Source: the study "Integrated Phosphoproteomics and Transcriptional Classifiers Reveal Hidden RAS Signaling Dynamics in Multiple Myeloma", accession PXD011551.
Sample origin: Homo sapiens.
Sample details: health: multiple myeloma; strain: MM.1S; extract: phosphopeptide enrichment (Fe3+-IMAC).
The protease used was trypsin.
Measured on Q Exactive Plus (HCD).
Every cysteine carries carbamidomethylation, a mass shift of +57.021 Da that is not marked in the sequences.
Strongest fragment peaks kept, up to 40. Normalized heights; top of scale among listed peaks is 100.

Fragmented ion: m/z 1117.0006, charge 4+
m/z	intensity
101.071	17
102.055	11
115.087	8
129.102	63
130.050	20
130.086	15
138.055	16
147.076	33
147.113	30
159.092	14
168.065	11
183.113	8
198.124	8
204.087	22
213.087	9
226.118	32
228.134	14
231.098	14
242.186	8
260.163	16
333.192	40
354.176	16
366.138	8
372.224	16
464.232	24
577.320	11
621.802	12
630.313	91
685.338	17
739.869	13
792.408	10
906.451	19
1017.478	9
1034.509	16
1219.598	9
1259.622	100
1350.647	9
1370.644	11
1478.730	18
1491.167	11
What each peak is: {"y1 +K": 147.113, "y2 +W": 333.192, "y3 +M": 464.232, "y4 +L": 577.320, "y6 +SQ": 792.408, "y7 +N": 906.451, "y8 +Q": 1034.509, "y10 +PQ": 1259.622, "y10^2": 630.313, "b2 +LK": 242.186, "b11": 1219.598, "b12 +M": 1350.647, "b13 +K": 1478.730, "b13^2": 739.869, "y1-H2O": 129.102, "y1-NH3": 130.086, "y8-NH3": 1017.478, "y10-NH3^2": 621.802, "y11-NH3": 1370.644, "y11-H2O^2": 685.338, "internal QP-CO": 198.124, "internal TE-H2O": 213.087, "internal QP": 226.118, "internal LN": 228.134, "internal TE": 231.098, "internal QPQ": 354.176, "immonium Q": 101.071, "immonium E": 102.055, "immonium W": 159.092}
Best candidate: LKYGTELNQGDMKPPS(ph)YDSDEGNETEVQPQQNSQLMWK (confidence 0.35) or LKYGTELNQGDMKPPSYDS(ph)DEGNETEVQPQQNSQLMWK (confidence 0.35) or LKYGTELNQGDMKPPSYDSDEGNET(ph)EVQPQQNSQLMWK (confidence 0.15)
Too few site-determining ions to place the modification firmly.